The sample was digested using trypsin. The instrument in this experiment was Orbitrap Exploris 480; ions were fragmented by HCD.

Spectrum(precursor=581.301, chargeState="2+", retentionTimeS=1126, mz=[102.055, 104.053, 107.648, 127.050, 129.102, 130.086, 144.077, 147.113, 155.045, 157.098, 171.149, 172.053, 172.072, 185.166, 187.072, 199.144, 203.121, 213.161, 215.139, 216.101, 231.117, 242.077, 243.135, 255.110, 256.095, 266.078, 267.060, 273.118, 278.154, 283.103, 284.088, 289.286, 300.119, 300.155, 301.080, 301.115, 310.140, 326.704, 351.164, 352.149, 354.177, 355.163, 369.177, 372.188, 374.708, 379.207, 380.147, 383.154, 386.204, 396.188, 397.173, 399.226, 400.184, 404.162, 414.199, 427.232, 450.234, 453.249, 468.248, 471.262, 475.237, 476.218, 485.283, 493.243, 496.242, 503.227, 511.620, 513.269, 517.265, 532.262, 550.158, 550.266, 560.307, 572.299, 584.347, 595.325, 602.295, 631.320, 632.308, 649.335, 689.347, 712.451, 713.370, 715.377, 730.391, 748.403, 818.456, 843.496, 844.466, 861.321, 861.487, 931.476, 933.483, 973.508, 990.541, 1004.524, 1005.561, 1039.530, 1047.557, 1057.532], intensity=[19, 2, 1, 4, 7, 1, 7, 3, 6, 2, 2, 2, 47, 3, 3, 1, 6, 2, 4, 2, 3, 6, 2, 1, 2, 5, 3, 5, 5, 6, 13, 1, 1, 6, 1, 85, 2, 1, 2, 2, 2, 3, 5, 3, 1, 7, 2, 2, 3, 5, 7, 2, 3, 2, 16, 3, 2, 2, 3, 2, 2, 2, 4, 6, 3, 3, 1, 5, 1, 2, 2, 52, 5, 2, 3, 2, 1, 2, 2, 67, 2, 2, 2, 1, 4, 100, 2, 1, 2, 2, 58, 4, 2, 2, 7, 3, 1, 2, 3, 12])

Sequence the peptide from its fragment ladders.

The precursor ion at m/z 581.301 carries charge 2+, so its neutral mass is 1160.587 Da.

y series, reading in from the C-terminus, initial value water plus a proton (19.018):
y1 147.113: +128.095 = K
y2 278.154: +131.041 = M
y4 493.243: +215.089 = a gap that fits N + T, or Q + S (order open)
y5 550.266: +57.023 = G
y6 649.335: +99.069 = V
y7 748.403: +99.068 = V
y8 861.487: +113.084 = L/I
y? 1047.557: +186.070 = a gap that fits W, or A + D, or E + G (order open)
How far from the last y ion to MH+? 114.04 = N

Stepping through the b ions from the N-terminus, beginning from a proton (1.007):
b2 172.072: +171.065 = a gap that fits G + N (order open)
b3 301.115: +129.043 = E
b4 414.199: +113.084 = L/I
b5 513.269: +99.070 = V

Across the two ladders, b 172.072 to the complement of y 1047.557: 57.03 = G

Combined: NGELVVG<gap 215.089>MK. These steps give only the mass of each gap. Read L as L or I.

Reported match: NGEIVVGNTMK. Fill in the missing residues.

NT weighs 215.091, for the gap of 215.089.
Its calculated mass is 1160.586 Da, and the precursor gives 1160.587.

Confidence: very high
Matched peaks:
147.113: y1 +K
278.154: y2 +M
493.243: y4 +NT
550.266: y5 +G
649.335: y6 +V
748.403: y7 +V
374.708: y7^2+
861.487: y8 +I
1047.557: y10 +GE
172.072: b2 +NG
301.115: b3 +E
414.199: b4 +I
513.269: b5 +V
129.102: y1-18
130.086: y1-17
475.237: y4-18
476.218: y4-17
631.320: y6-18
632.308: y6-17
730.391: y7-18
844.466: y8-17
973.508: y9-17
155.045: b2-17
283.103: b3-18
284.088: b3-17
396.188: b4-18
397.173: b4-17
496.242: b5-17
144.077: a2
273.118: a3
386.204: a4
572.299: precursor-18^2+
157.098: internal VG
171.149: internal VV-28
185.166: internal IV-28
187.072: internal GE
199.144: internal VV
213.161: internal IV
215.139: internal EI-28
243.135: internal EI
300.155: internal GEI
372.188: internal VGNT
399.226: internal GEIV
404.162: internal GNTM
102.055: Imm-E
104.053: Imm-M